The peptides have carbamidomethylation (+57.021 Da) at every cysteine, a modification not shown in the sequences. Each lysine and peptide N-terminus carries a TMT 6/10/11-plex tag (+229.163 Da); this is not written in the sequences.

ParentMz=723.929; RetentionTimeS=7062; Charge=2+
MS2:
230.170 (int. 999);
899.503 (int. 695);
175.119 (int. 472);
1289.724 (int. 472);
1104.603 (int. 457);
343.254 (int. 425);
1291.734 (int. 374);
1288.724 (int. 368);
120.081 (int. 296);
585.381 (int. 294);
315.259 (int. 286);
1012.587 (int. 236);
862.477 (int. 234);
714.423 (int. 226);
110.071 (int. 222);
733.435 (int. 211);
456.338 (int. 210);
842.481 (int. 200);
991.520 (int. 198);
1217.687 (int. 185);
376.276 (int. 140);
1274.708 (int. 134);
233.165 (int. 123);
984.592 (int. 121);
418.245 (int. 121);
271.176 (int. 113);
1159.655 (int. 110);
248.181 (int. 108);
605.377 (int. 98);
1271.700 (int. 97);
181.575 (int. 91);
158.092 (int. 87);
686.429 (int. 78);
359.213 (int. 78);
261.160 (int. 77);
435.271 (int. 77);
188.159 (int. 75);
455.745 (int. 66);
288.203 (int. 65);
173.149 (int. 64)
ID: LLEEQGIFLR [0.99]
Formula: C64[13C]4H112N15[15N]O18
Intensity explained: 72%
Bond coverage: 9 of 9
Peak identities:
- cleaved tag, 230.170
- b6, 899.503
- y1, 175.119
- y9, 1104.603
- b1, 343.254
- imm. F, 120.081
- b3, 585.381
- a1, 315.259
- b7, 1012.587
- y7, 862.477
- b4, 714.423
- y6, 733.435
- b2, 456.338
- b5, 842.481
- y8, 991.520
- internal IF-CO, 233.165
- a7, 984.592
- y3-NH3, 418.245
- y2-NH3, 271.176
- b8, 1159.655
- y5, 605.377
- y1-NH3, 158.092
- a4, 686.429
- internal IF, 261.160
- y3, 435.271
- y2, 288.203

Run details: The specimen is from Mus musculus. The sample: strain: C57BL/6J background; material: hippocampus; time: postnatal day 20; extract: total proteome (phospho-enrichment flow-through), high-pH reversed-phase fraction; tmt mix: 5 control and 5 Ndr1/2 double knockout hippocampi; fraction: high-pH fraction 4. Protease for the digest: trypsin. Acquisition: HCD on Orbitrap Eclipse.